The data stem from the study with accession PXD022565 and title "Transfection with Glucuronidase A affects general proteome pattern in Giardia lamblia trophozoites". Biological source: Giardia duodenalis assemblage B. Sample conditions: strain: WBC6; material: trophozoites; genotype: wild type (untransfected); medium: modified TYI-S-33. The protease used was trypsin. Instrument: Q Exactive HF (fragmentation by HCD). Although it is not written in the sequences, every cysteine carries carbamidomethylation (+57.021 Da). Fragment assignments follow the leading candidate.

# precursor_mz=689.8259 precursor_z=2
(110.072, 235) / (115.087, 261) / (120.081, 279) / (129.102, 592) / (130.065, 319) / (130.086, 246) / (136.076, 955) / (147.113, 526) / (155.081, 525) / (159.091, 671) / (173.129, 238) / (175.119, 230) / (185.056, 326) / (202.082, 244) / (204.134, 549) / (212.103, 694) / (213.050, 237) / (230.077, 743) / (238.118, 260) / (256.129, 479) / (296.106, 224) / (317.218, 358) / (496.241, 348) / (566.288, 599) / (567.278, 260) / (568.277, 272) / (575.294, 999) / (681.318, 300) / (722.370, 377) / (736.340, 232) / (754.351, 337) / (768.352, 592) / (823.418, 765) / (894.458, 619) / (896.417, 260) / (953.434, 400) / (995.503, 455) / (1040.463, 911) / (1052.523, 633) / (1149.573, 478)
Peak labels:
147.113: y1
204.134: y2
317.218: y3
722.370: y6
823.418: y7
894.458: y8
995.503: y9
1052.523: y10
1149.573: y11
230.077: b2
129.102: y1-18
130.086: y1-17
566.288: y11-18^2
213.050: b2-17
202.082: a2
681.318: parent-17^2
155.081: int. PG
212.103: int. NP
238.118: int. PGT-18
256.129: int. PGT
120.081: immonium F
Leading candidate: DNPGTATFEELGK
Probability: 99%
Modifications: none
Monoisotopic mass: 1377.6412 Da
Precursor mass error: -2.9 ppm
Intensity explained: 55%